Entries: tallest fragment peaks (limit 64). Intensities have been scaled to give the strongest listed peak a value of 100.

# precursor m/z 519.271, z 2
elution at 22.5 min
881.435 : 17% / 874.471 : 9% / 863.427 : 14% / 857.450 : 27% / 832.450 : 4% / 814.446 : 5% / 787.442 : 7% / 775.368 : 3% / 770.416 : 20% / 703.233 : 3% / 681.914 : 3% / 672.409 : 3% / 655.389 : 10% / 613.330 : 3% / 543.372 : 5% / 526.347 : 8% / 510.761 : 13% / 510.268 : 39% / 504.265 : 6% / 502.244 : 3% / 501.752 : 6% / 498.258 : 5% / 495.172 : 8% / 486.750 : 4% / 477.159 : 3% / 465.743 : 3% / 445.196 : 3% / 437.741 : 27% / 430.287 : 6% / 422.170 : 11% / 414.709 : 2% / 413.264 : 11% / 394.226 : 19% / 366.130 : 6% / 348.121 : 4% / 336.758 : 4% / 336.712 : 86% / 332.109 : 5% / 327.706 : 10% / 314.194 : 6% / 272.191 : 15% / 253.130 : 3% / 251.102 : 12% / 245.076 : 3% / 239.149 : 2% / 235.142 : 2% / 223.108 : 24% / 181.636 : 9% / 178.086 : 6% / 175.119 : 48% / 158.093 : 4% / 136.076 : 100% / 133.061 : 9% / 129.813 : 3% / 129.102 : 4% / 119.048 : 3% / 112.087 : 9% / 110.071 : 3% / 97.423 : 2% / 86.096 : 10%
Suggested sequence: YSDEIVRR
How sure: 99%
Other candidates: none found
Elemental formula: C44H72N14O15 | Calculated mass: 1036.5302 Da | Intensity explained: 82% | Backbone bonds with an ion: 6 of 7 | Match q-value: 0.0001 | Measured neutral mass: 1036.527 Da
Ions assigned: imm. L/I (86.10), imm. R-NH3 (112.09), imm. Y (136.08), y(1)-NH3 (158.09), y(1) (175.12), a(2) (223.11), DE internal (245.08), b(2) (251.10), y(4)^2+ (272.19), y(2)-NH3 (314.19), y(5)-H2O^2+ (327.71), SDE internal (332.11), y(5)^2+ (336.71), b(3)-H2O (348.12), b(3) (366.13), y(6)^2+ (394.23), y(3)-NH3 (413.26), y(3) (430.29), y(7)^2+ (437.74), SDEI internal (445.20), b(4)-H2O (477.16), b(4) (495.17), precursor-H2O^2+ (510.27), precursor-NH3^2+ (510.76), y(4)-NH3 (526.35), y(4) (543.37), y(5)-NH3 (655.39), y(5) (672.41), y(6)-NH3 (770.42), y(6) (787.44), y(7)-NH3 (857.45), b(7) (863.43), y(7) (874.47)

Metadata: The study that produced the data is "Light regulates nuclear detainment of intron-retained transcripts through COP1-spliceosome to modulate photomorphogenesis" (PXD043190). Sample source (organism): Arabidopsis thaliana. Experimental condition: genotype: DCS1 overexpression (YFP tag); treatment: immunoprecipitation bait DCS1 (YFP tag). enzyme=trypsin. Measured on Orbitrap Fusion (HCD).